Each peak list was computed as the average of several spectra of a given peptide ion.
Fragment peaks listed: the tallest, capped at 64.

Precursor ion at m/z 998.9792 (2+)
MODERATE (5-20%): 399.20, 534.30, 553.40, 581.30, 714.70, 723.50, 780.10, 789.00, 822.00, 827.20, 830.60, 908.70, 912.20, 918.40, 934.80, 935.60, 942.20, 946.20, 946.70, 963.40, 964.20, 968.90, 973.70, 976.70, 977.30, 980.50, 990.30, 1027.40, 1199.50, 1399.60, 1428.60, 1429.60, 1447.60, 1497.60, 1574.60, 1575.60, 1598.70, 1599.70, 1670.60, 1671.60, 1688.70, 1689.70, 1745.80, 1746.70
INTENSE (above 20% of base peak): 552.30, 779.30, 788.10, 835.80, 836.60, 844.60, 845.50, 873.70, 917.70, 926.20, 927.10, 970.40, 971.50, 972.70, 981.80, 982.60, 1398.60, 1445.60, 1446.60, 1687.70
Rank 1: NHFTVAQNDRFDEIYK - almost certain, 99%
Molecular formula: C89H129N25O28; Calculated mass: 1995.9439 Da; Explained intensity: 51%; Bond coverage: 11 of 15; Protein: Sulfotransferase 1C2 (Sult1c2, Q9WUW8); Taxon: Rattus norvegicus
Fragment matches: 552.30: y_4, 970.40: y_7, 1199.50: y_9, 1398.60: y_11, 1497.60: y_12, 1598.70: y_13, 1745.80: y_14, 942.20: y_15 2+, 399.20: b_3, 1027.40: b_9, 1445.60: b_12, 723.50: b_12 2+, 1574.60: b_13, 788.10: b_13 2+, 1687.70: b_14, 844.60: b_14 2+, 926.20: b_15 2+, 581.30: b_5-H2O, 1428.60: b_12-NH3, 534.30: y_4-H2O or y_8-H2O 2+, 553.40: y_4 iso1, 971.50: y_7 iso1, 1399.60: y_11 iso1, 1429.60: b_12-NH3 iso1, 1446.60: b_12 iso1, 1575.60: b_13 iso1, 1599.70: y_13 iso1, 1688.70: b_14 iso1, 1746.70: y_14 iso1

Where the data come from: This one is from Rattus norvegicus. Precursors were fragmented using CID. Fragment tolerance: 0.5 m/z.